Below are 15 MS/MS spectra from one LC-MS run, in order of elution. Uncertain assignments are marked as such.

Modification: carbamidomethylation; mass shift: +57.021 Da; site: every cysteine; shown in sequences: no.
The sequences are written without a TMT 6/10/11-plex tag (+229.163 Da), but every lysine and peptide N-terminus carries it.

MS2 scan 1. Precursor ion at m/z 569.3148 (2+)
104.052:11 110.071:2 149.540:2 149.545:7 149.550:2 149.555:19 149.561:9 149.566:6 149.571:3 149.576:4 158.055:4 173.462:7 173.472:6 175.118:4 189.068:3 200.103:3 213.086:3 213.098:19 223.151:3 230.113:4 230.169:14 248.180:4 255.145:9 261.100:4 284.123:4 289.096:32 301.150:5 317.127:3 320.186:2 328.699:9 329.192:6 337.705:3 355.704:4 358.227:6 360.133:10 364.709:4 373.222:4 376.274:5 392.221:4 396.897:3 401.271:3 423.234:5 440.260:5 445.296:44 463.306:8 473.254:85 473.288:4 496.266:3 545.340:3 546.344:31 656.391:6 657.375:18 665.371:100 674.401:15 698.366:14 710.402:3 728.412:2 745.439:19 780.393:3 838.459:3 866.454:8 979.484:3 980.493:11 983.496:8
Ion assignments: 175.118 -> y1 +R | 440.260 -> y4 +PAP | 665.371 -> y6 +PQ | 780.393 -> y7 +D | 358.227 -> b1 +Q | 473.254 -> b2 +D | 698.366 -> b4 +PQ | 866.454 -> b6 +PA | 255.145 -> y2-NH3 | 423.234 -> y4-NH3 | 838.459 -> a6 | 230.169 -> intact tag
Best candidate: QDPQPAPR - 70%

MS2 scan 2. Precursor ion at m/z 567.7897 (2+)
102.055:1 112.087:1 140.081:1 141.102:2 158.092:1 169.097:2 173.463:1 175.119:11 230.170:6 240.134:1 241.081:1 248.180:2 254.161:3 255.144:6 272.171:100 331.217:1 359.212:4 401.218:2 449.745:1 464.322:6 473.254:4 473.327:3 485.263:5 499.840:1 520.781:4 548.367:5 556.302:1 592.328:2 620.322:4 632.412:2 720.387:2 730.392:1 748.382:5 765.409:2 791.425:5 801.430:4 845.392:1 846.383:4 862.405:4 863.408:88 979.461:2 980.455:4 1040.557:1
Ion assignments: 175.119 -> y1 +R | 272.171 -> y2 +P | 359.212 -> b1 +E | 473.254 -> b2 +N | 620.322 -> b3 +F | 748.382 -> b4 +Q | 863.408 -> b5 +D | 158.092 -> y1-NH3 | 254.161 -> y2-H2O | 255.144 -> y2-NH3 | 845.392 -> b5-H2O | 846.383 -> b5-NH3 | 331.217 -> a1 | 592.328 -> a3 | 720.387 -> a4 | 102.055 -> imm(E) | 112.087 -> imm(R-NH3) | 230.170 -> intact tag
Best candidate: ENFQDPR - 90%

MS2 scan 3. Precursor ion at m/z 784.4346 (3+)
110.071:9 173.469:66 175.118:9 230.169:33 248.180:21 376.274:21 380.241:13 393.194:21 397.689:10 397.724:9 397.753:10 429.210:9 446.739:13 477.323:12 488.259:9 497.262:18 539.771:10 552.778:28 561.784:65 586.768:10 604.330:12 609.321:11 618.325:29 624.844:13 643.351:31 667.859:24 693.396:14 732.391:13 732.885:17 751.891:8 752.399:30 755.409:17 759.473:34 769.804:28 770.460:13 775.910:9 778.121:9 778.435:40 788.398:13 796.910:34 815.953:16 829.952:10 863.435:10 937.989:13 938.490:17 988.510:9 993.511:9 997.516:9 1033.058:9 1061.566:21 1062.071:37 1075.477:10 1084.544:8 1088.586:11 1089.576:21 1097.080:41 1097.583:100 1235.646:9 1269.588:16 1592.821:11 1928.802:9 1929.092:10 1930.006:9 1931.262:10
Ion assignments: none made
Best candidate: unidentified

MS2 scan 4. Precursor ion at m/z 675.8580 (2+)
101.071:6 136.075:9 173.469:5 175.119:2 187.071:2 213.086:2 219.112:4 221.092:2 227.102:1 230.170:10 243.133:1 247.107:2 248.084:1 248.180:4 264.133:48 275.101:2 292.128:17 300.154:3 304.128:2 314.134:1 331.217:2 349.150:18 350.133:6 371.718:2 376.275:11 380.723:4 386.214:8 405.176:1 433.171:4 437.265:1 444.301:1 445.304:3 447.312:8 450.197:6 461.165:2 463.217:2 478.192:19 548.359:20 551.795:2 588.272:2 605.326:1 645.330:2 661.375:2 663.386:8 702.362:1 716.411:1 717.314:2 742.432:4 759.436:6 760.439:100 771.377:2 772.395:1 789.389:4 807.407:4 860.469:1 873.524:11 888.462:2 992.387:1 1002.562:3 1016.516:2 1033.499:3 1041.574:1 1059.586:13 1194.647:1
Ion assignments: none made
Best candidate: no reliable match

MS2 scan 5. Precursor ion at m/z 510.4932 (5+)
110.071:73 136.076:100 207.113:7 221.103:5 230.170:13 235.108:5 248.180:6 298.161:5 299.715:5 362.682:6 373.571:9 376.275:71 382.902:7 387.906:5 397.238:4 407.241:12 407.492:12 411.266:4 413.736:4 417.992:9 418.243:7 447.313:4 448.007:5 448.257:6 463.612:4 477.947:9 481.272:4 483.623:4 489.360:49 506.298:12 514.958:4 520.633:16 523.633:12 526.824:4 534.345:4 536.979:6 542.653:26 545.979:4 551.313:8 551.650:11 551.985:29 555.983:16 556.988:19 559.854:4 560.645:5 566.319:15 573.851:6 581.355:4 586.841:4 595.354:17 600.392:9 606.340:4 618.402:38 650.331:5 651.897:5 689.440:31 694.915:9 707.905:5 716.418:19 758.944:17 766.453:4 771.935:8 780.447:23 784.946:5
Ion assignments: none made
Best candidate: unidentified

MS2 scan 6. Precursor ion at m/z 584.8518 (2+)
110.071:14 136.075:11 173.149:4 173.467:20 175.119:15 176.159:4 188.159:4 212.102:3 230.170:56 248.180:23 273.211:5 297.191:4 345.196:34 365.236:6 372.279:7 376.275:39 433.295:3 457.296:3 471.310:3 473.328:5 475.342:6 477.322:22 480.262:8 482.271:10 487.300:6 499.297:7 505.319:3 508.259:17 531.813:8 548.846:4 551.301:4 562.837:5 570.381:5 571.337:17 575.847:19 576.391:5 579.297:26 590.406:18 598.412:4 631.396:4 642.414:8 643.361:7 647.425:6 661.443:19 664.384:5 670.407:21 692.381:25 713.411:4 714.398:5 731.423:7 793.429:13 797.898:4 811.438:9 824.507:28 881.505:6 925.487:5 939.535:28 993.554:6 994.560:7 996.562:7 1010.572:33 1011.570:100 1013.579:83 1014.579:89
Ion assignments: 175.119 -> y1 +R | 499.297 -> y5 | 457.296 -> b3 +GGI | 571.337 -> b4 +N | 670.407 -> b5 +V | 881.505 -> b8 +PGG | 482.271 -> y5-NH3 | 642.414 -> a5 | 575.847 -> parent-H2O++ | 230.170 -> intact tag
Best candidate: GGINVPGGIR - 75%

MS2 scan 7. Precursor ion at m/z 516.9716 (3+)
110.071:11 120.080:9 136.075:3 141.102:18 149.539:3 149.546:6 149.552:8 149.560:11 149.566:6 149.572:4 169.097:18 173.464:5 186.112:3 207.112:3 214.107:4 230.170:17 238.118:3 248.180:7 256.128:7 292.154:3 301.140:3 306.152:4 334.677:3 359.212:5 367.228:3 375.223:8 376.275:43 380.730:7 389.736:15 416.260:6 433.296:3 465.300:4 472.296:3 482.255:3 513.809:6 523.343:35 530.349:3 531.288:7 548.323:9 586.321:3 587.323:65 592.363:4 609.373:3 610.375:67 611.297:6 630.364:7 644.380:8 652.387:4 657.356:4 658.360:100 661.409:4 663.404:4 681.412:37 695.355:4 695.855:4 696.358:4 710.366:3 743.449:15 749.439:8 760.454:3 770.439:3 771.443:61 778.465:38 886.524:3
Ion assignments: 376.275 -> y1 +K | 523.343 -> y2 +F | 610.375 -> y3 +S | 681.412 -> y4 +A | 778.465 -> y5 +P | 389.736 -> y5++ | 359.212 -> b1 +E | 472.296 -> b2 +L | 587.323 -> b3 +D | 658.360 -> b4 +A | 771.443 -> b5 +L | 592.363 -> y3-H2O | 663.404 -> y4-H2O | 760.454 -> y5-H2O | 380.730 -> y5-H2O++ | 630.364 -> a4 | 743.449 -> a5 | 141.102 -> int. PA-CO | 169.097 -> int. PA | 238.118 -> int. PAS-H2O | 256.128 -> int. PAS | 120.080 -> imm(F) | 230.170 -> intact tag
Best candidate: ELDALPASFK - 99%

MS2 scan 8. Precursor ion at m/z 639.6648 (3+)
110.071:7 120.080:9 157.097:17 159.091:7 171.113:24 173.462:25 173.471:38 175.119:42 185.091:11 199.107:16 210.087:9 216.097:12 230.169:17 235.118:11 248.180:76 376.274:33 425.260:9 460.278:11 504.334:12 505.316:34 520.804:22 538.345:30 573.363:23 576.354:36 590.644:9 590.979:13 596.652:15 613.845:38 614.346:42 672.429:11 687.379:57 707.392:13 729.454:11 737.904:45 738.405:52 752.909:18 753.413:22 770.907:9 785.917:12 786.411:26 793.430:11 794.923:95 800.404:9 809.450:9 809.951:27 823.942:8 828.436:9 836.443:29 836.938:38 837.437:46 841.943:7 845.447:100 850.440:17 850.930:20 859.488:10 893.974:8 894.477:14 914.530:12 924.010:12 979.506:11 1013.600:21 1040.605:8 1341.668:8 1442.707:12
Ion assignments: none made
Best candidate: none found
Part of the spectrum fits: MVLVGAGGVPHEQLVEMAEK [z=4] - 376.274 -> y1 | 460.278 -> b2 | 505.316 -> y2 | 573.363 -> b3 | 576.354 -> y3 | 672.429 -> b4 | 707.392 -> y4 | 729.454 -> b5 | 836.443 -> y5 | 914.530 -> b8 | 1013.600 -> b9

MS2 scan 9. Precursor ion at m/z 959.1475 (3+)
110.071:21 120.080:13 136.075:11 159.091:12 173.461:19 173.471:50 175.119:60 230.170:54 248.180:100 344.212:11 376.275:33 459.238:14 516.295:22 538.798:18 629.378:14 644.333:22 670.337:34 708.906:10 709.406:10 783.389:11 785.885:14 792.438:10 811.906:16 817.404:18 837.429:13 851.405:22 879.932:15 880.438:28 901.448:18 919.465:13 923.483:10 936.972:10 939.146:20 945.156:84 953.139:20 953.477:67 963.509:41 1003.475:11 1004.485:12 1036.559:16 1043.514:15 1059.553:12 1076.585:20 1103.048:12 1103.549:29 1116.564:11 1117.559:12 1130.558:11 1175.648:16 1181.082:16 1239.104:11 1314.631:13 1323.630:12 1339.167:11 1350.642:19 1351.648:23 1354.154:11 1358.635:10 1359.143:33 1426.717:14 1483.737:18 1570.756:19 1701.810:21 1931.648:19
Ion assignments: none made
Best candidate: no reliable match

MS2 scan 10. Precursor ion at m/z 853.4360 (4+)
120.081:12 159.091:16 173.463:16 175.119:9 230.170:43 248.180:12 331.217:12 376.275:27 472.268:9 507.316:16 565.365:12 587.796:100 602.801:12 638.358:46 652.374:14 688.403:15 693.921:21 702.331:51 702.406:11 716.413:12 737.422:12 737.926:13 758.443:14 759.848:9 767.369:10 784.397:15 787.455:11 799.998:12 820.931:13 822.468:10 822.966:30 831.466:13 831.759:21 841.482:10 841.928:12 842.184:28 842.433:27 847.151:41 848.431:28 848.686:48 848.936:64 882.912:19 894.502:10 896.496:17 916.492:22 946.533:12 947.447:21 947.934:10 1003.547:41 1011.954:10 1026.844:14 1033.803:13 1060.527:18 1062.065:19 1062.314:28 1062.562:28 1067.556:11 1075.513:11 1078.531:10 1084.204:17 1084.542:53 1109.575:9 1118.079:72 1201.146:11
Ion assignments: none made
Best candidate: no peptide assigned

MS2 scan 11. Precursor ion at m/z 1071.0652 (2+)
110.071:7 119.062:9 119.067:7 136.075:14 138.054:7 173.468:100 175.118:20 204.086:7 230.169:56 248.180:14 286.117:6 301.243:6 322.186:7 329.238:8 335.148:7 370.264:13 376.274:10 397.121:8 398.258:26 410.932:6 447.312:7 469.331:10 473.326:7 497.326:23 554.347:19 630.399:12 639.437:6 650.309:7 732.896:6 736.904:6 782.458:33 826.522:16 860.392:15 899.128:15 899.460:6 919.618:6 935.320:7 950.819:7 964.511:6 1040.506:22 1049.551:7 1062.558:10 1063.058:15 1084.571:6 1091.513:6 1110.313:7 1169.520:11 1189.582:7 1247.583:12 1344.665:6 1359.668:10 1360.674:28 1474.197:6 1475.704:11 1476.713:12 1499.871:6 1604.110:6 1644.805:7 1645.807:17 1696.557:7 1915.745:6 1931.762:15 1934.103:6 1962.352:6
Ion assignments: none made
Best candidate: no peptide assigned

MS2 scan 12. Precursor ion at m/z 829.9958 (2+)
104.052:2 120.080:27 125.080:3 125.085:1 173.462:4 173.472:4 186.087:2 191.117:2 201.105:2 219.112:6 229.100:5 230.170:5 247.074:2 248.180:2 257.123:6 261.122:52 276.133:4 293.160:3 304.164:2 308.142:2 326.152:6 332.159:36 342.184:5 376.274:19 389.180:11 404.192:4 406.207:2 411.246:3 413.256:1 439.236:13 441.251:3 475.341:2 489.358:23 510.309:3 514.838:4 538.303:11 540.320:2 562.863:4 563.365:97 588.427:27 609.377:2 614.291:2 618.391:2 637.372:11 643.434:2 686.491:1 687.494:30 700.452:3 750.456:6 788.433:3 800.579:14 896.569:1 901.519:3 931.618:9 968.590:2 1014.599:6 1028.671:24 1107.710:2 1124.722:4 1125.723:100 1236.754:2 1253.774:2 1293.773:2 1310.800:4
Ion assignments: none made
Best candidate: no confident match

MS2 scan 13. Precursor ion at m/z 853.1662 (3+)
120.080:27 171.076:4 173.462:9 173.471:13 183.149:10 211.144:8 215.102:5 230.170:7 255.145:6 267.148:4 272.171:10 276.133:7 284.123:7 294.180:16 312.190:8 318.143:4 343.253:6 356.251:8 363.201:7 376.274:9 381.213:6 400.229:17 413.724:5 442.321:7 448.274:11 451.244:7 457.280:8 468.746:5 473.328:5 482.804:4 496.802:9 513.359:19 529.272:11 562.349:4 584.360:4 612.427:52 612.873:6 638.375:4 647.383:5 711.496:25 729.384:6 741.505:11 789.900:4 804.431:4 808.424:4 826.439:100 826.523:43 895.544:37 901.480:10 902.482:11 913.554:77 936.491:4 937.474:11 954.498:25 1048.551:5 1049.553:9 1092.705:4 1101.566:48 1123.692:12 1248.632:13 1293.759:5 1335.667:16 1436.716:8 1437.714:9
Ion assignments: 376.274 -> y1 +K | 804.431 -> y5 | 901.480 -> y6 +P | 451.244 -> y6++ | 1048.551 -> y7 +F | 343.253 -> b1 +I | 741.505 -> b5 | 120.080 -> imm(F) | 230.170 -> intact tag | 902.482 -> y6 isotope
Best candidate: ILALTPIGTISTVFPPDESK - 55%

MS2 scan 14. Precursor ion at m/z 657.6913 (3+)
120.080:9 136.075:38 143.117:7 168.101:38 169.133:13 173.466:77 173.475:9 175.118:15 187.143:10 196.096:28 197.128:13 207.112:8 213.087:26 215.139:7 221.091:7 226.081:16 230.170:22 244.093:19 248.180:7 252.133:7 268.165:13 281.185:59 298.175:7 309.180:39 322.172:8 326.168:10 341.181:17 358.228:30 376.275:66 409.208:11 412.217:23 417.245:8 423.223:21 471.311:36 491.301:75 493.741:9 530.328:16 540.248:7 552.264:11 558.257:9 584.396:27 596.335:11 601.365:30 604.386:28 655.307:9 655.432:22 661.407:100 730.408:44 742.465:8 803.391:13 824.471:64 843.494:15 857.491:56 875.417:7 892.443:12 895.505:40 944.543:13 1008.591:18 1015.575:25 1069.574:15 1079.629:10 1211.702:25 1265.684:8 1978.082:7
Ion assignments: none made
Best candidate: no confident match

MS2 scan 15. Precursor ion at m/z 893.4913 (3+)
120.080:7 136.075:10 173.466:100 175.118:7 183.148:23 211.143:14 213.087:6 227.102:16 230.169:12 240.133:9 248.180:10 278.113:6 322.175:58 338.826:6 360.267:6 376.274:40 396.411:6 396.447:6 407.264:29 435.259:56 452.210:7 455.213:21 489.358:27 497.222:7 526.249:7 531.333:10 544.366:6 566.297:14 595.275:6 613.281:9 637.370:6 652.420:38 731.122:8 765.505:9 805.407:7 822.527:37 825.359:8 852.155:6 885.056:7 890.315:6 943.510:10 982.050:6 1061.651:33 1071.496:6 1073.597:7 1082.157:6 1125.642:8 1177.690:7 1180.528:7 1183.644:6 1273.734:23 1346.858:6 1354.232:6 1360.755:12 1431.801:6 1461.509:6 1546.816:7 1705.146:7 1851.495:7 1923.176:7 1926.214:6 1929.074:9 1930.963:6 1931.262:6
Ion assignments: none made
Best candidate: unknown

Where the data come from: Species sampled: Thermochaetoides thermophila. Sample details: strain: CGMCC 3.17990; material: mycelium; medium: CCM medium; time: 3 days growth; temperature: 30, 50 and 55 °C mixed in one TMT set; fraction: 3. Digestion: trypsin. Tandem mass spectra were obtained on Q Exactive Plus by means of HCD fragmentation.